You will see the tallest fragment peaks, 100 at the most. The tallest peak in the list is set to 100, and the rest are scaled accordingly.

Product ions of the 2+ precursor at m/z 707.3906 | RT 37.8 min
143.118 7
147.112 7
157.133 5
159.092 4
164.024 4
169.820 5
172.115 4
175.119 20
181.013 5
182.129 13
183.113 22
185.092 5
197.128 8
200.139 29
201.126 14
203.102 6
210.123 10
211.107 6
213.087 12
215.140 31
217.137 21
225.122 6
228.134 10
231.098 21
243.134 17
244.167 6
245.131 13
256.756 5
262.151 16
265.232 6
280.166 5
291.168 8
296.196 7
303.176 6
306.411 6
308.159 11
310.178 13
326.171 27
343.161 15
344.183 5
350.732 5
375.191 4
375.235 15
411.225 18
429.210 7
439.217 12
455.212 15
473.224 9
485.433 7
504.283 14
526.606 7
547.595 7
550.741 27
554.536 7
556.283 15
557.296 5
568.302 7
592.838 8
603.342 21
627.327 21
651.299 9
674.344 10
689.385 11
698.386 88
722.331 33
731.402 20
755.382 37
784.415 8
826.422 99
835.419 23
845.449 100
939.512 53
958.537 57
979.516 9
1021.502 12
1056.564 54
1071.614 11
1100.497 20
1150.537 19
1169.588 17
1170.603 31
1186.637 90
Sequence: QVDLLNQVEISR (99%)
Mass error: +3.0 ppm
Intensity explained: 36%
Bonds covered: 10 of 11
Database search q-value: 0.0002
Precursor neutral mass: 1412.767 Da
Fragment ions: y1 at 175.119, a2 at 200.139, b2-H2O at 210.123, b2-NH3 at 211.107, b2 at 228.134, y2 at 262.151, b3 at 343.161, y3 at 375.235, b4-NH3 at 439.217, y4 at 504.283, y5 at 603.342, precursor-H2O^2 at 698.386, y6 at 731.402, y7 at 845.449, y8 at 958.537, y9 at 1071.614, y10 at 1186.637

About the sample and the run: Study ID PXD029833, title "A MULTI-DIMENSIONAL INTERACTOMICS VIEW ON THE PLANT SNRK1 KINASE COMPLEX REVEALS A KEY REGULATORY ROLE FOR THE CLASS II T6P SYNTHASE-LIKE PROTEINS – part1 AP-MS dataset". Biological source: Arabidopsis thaliana. The study maps the protein interaction landscape of the plant SnRK1 kinase complex in Arabidopsis. This part holds affinity purification–mass spectrometry runs of GSrhino-tagged SnRK1 subunits and interactors, expressed in cell cultures or seedlings, with some experiments using DSP cross-linking or digitonin. The protease here was trypsin.